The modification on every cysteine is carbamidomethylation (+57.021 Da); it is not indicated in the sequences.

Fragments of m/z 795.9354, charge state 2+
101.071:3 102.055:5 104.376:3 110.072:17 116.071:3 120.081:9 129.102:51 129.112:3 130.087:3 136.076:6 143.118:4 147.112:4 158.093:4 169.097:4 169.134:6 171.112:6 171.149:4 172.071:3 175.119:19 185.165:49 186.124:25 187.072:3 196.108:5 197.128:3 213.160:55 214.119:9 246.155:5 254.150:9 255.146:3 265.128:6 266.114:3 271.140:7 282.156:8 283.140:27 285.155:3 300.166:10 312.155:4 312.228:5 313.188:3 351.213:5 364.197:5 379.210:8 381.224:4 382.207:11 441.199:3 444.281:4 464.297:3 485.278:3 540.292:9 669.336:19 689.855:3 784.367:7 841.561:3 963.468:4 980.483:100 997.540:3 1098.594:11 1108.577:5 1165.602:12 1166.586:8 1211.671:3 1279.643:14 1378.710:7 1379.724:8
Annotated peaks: y8 = 980.483 | b2 = 213.160 | a2 = 185.165 | int. GK = 186.124 | y1 = 175.119 | y5 = 669.336 | y11 = 1279.643 | y10 = 1165.602 | int. NGK = 300.166 | int. VN = 214.119 | y4 = 540.292 | Imm-F = 120.081 | y12 13C = 1379.724 | y6 = 784.367 | int. VNG = 271.140 | y12 = 1378.710 | int. PV-CO = 169.134 | b3 = 312.228 | Imm-E = 102.055 | y9 = 1108.577 | y2 = 246.155 | int. PVD = 312.155 | y1-NH3 = 158.093 | int. NG = 172.071 | int. PVDE = 441.199 | int. PV = 197.128 | y12²⁺ = 689.855 | Imm-R = 129.112 | int. VVN = 313.188
Candidate peptides: {"IVVNGKPVDEFFAR": "99%"}
PTMs: none
Explained intensity: 62%
Source protein: Small ribosomal subunit protein uS9 (rpsI, Q7WFC4)
Species: Bordetella bronchiseptica
Precursor neutral mass: 1589.856 Da
Stretches of unproven order: I1-V2, P7-V8
Likely interfering peptide: GLAHITGGGLLDNVPR, charge 2, m/z 795.44; its peaks: b2 = 171.112 | b4 = 379.210 | y10 = 997.540 | y11 = 1098.594 | y12 = 1211.671

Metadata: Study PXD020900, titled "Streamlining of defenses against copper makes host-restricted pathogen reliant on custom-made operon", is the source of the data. Organism: Bordetella bronchiseptica. Conditions of this sample: material: cells; medium: Stainer-Scholte medium. For digestion, trypsin was used. Spectra from Q Exactive.